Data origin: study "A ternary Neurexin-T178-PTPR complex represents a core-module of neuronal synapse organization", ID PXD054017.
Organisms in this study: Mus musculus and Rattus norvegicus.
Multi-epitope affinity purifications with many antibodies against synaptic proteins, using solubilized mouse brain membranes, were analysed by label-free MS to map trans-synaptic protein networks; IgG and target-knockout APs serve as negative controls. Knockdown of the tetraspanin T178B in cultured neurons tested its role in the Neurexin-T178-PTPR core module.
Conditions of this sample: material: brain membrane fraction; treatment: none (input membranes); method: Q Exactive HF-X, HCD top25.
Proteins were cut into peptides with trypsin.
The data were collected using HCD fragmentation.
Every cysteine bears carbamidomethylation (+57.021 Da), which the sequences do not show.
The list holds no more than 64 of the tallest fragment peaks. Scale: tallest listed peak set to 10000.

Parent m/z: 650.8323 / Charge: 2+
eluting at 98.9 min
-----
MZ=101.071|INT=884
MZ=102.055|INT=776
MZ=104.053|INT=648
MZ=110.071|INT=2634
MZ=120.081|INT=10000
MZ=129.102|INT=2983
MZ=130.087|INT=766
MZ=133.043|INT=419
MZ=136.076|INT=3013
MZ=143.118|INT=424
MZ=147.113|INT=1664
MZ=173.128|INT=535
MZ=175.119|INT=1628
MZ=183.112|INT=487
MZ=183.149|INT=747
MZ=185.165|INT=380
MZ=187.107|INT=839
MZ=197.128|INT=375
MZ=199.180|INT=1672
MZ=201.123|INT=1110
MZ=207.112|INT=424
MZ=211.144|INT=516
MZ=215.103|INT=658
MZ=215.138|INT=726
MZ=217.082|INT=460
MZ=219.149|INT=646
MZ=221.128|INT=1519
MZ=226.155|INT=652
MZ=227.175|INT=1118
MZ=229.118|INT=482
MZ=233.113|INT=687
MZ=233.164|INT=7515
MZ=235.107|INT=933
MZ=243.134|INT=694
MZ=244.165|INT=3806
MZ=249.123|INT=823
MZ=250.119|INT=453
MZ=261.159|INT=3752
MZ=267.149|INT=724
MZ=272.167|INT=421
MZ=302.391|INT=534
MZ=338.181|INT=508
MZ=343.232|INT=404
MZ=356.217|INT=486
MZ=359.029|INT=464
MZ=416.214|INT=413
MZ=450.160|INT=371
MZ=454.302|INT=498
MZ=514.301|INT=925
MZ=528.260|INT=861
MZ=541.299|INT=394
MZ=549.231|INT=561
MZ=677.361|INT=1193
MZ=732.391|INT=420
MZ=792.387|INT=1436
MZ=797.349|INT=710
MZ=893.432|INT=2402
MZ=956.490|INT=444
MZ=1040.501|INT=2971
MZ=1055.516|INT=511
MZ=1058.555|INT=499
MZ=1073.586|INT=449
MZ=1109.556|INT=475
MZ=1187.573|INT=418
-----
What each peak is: 147.113 = y1; 244.165 = y2; 343.232 = y3; 514.301 = y5; 677.361 = y6; 792.387 = y7; 893.432 = y8; 1040.501 = y9; 1187.573 = y10; 261.159 = b2; 129.102 = y1-H2O; 130.087 = y1-NH3; 226.155 = y2-H2O; 233.164 = a2; 197.128 = VP internal; 217.082 = TD internal; 221.128 = FT-CO internal; 249.123 = FT internal; 450.160 = DYGN internal; 120.081 = Imm-F; 136.076 = Imm-Y
Candidate: LFFTDYGNVPK (confidence 0.99)
Modified residues: none
Chemical formula: C63H89N13O17
Monoisotopic mass: 1299.6499 Da
Precursor mass error: +0.1 ppm
Matched intensity: 61%
Bonds covered: 9 of 10
Protein: Low-density lipoprotein receptor-related protein 1B (Lrp1b, Q9JI18)
Residues: 340-350
Protein's organism: Mus musculus
Order not shown by the fragments: G7-N8